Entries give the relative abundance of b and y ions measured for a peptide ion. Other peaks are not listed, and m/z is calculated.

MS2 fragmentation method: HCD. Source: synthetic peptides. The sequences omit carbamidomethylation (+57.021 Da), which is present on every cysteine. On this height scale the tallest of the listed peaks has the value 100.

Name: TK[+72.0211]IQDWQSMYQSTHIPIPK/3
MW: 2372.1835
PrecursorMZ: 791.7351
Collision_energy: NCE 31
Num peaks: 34
147.113 34 y(1)
244.166 100 y(2)
284.197 2 y(5)²⁺
302.171 84 b(2)
357.250 4 y(3)
403.250 2 y(7)²⁺
415.255 21 b(3)
454.302 33 y(4)
486.743 2 b(7)²⁺
510.795 1 y(9)²⁺
530.259 5 b(8)²⁺
567.386 5 y(5)
701.363 4 y(12)²⁺
704.445 4 y(6)
765.393 3 y(13)²⁺
805.493 3 y(7)
844.420 5 b(6)
858.432 3 y(14)²⁺
892.525 13 y(8)
915.946 4 y(15)²⁺
960.451 8 b(15)²⁺
972.479 1 b(7)
979.975 2 y(16)²⁺
1020.584 7 y(9)
1036.517 13 y(17)²⁺
1059.510 4 b(8)
1065.520 1 b(17)²⁺
1183.647 13 y(10)
1190.551 2 b(9)
1401.719 3 y(12)
1529.778 1 y(13)
1715.857 2 y(14)
1806.812 1 b(14)
1830.884 1 y(15)

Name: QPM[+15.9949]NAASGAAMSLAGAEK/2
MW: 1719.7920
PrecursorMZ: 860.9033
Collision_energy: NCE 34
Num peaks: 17
147.113 34 y(1)
226.119 12 b(2)
276.155 31 y(2)
347.193 27 y(3)
373.154 10 b(3)
404.214 100 y(4)
475.251 87 y(5)
588.335 29 y(6)
675.367 52 y(7)
806.408 35 y(8)
877.445 31 y(9)
948.482 19 y(10)
1005.503 52 y(11)
1092.535 87 y(12)
1163.573 69 y(13)
1234.610 26 y(14)
1348.653 14 y(15)

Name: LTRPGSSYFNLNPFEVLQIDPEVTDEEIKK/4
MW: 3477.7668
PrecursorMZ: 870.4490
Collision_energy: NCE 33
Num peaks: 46
147.113 8 y(1)
215.139 4 b(2)
275.208 11 y(2)
371.240 15 b(3)
388.292 5 y(3)
431.725 6 b(8)²⁺
431.729 6 y(7)²⁺
481.264 2 y(8)²⁺
505.259 10 b(9)²⁺
517.334 6 y(4)
525.314 2 b(5)
562.280 25 b(10)²⁺
594.311 31 y(10)²⁺
612.346 3 b(6)
618.822 20 b(11)²⁺
646.377 12 y(5)
651.825 4 y(11)²⁺
675.844 9 b(12)²⁺
699.378 11 b(7)
708.367 5 y(12)²⁺
710.372 4 y(18)³⁺
724.370 2 b(13)²⁺
761.404 7 y(6)
772.396 6 y(13)²⁺
828.938 2 y(14)²⁺
862.442 60 b(8)
862.452 60 y(7)
878.472 6 y(15)²⁺
927.472 2 y(23)³⁺
942.994 4 y(16)²⁺
961.520 19 y(8)
1009.510 27 b(9)
1016.528 4 y(17)²⁺
1065.054 21 y(18)²⁺
1090.563 9 y(9)
1122.076 5 y(19)²⁺
1122.568 6 y(29)³⁺
1123.553 56 b(10)
1187.615 100 y(10)
1235.639 26 y(21)²⁺
1236.637 34 b(11)
1302.642 54 y(11)
1350.680 41 b(12)
1415.726 24 y(12)
1543.785 11 y(13)
1656.869 9 y(14)

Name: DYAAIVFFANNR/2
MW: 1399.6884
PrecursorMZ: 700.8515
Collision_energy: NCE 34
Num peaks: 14
175.119 63 y(1)
279.098 61 b(2)
289.162 5 y(2)
350.135 87 b(3)
403.205 7 y(3)
421.172 45 b(4)
474.242 13 y(4)
534.256 11 b(5)
621.310 26 y(5)
768.379 74 y(6)
867.447 100 y(7)
980.531 36 y(8)
1051.568 20 y(9)
1122.605 12 y(10)

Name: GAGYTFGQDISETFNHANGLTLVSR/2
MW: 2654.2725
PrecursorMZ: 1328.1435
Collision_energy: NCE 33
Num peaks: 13
175.119 20 y(1)
186.087 4 b(3)
262.151 14 y(2)
349.151 3 b(4)
361.219 10 y(3)
450.198 7 b(5)
474.303 8 y(4)
575.351 11 y(5)
597.267 3 b(6)
688.435 5 y(6)
745.457 100 y(7)
897.374 3 b(9)
1328.707 23 y(12)

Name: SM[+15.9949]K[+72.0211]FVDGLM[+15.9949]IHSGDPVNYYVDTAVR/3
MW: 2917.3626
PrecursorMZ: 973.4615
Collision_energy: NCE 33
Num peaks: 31
175.119 16 y(1)
235.075 24 b(2)
274.187 3 y(2)
345.224 4 y(3)
435.191 65 b(3)
446.272 40 y(4)
561.299 12 y(5)
582.259 13 b(4)
648.833 3 y(11)²⁺
660.367 11 y(6)
681.328 3 b(5)
682.323 1 b(11)²⁺
823.431 20 y(7)
846.902 20 y(15)²⁺
903.444 4 y(16)²⁺
976.962 4 y(17)²⁺
986.494 17 y(8)
1033.504 2 y(18)²⁺
1062.015 14 y(19)²⁺
1100.537 30 y(9)
1119.528 16 y(20)²⁺
1169.063 20 y(21)²⁺
1199.605 4 y(10)
1242.597 15 y(22)²⁺
1296.658 100 y(11)
1342.655 8 y(23)²⁺
1411.685 6 y(12)
1468.707 23 y(13)
1555.739 36 y(14)
1692.798 19 y(15)
1805.882 4 y(16)

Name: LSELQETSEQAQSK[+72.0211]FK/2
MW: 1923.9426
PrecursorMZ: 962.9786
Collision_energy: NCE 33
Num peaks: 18
147.113 23 y(1)
201.123 42 b(2)
294.181 54 y(2)
330.166 98 b(3)
443.250 29 b(4)
494.297 51 y(3)
571.309 8 b(5)
581.329 89 y(4)
700.351 8 b(6)
709.388 44 y(5)
780.425 79 y(6)
908.484 39 y(7)
1037.526 38 y(8)
1124.558 100 y(9)
1225.606 97 y(10)
1354.649 85 y(11)
1482.707 27 y(12)
1595.791 11 y(13)

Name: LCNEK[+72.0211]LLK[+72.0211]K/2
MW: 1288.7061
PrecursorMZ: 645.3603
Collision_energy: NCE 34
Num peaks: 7
147.113 63 y(1)
347.229 86 y(2)
460.313 56 y(3)
573.397 33 y(4)
773.513 36 y(5)
902.556 28 y(6)
1016.599 100 y(7)

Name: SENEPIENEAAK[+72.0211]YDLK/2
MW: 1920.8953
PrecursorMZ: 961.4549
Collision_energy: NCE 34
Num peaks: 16
147.113 24 y(1)
217.082 64 b(2)
260.197 36 y(2)
331.125 61 b(3)
375.224 24 y(3)
460.167 24 b(4)
538.287 55 y(4)
731.875 21 y(12)²⁺
738.403 46 y(5)
809.440 45 y(6)
880.477 44 y(7)
1009.520 22 y(8)
1123.563 44 y(9)
1252.606 52 y(10)
1365.690 19 y(11)
1462.742 100 y(12)

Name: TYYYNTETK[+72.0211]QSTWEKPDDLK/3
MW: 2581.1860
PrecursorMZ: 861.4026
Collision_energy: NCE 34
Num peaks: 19
147.113 52 y(1)
260.197 56 y(2)
265.118 100 b(2)
375.224 17 y(3)
428.182 20 b(3)
490.251 10 y(4)
587.304 98 y(5)
715.398 41 y(6)
824.415 12 y(13)²⁺
844.441 18 y(7)
939.460 14 y(15)²⁺
996.481 17 y(16)²⁺
1030.520 27 y(8)
1131.568 15 y(9)
1159.545 11 y(18)²⁺
1218.600 35 y(10)
1346.659 24 y(11)
1546.775 10 y(12)
1647.822 8 y(13)

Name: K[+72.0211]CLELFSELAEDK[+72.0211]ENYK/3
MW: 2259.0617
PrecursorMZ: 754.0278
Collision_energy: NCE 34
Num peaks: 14
147.113 32 y(1)
310.176 33 y(2)
424.219 48 y(3)
553.262 32 y(4)
716.365 4 b(5)
753.378 46 y(5)
829.401 3 y(13)²⁺
863.433 33 b(6)
868.405 73 y(6)
950.465 10 b(7)
997.447 86 y(7)
1068.484 100 y(8)
1181.568 21 y(9)
1397.643 4 y(11)

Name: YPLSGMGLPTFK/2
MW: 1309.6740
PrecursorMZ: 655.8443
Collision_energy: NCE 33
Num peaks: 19
147.113 15 y(1)
261.123 34 b(2)
294.181 20 y(2)
374.207 6 b(3)
395.229 5 y(3)
461.239 5 b(4)
492.282 86 y(4)
574.313 31 y(11)²⁺
605.366 5 y(5)
649.301 2 b(6)
662.387 17 y(6)
706.323 2 b(7)
793.428 10 y(7)
819.407 7 b(8)
850.449 27 y(8)
937.481 100 y(9)
1017.507 2 b(10)
1050.565 53 y(10)
1147.618 11 y(11)

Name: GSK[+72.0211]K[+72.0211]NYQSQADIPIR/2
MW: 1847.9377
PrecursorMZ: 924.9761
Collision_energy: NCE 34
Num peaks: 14
175.119 38 y(1)
288.203 5 y(2)
345.177 16 b(3)
385.256 100 y(3)
498.340 68 y(4)
545.293 8 b(4)
613.367 6 y(5)
684.404 17 y(6)
812.462 8 y(7)
899.495 45 y(8)
1027.553 35 y(9)
1190.616 30 y(10)
1304.659 51 y(11)
1504.775 15 y(12)

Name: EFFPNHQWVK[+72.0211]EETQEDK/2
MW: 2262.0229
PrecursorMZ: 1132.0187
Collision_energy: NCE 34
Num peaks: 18
147.113 45 y(1)
262.140 69 y(2)
277.118 100 b(2)
391.182 29 y(3)
519.241 36 y(4)
620.289 70 y(5)
749.331 55 y(6)
772.341 15 b(6)
814.881 34 y(12)²⁺
878.374 46 y(7)
900.400 37 b(7)
920.429 41 y(14)²⁺
1078.490 59 y(8)
1086.479 19 b(8)
1177.558 43 y(9)
1185.548 45 b(9)
1363.638 74 y(10)
1491.696 27 y(11)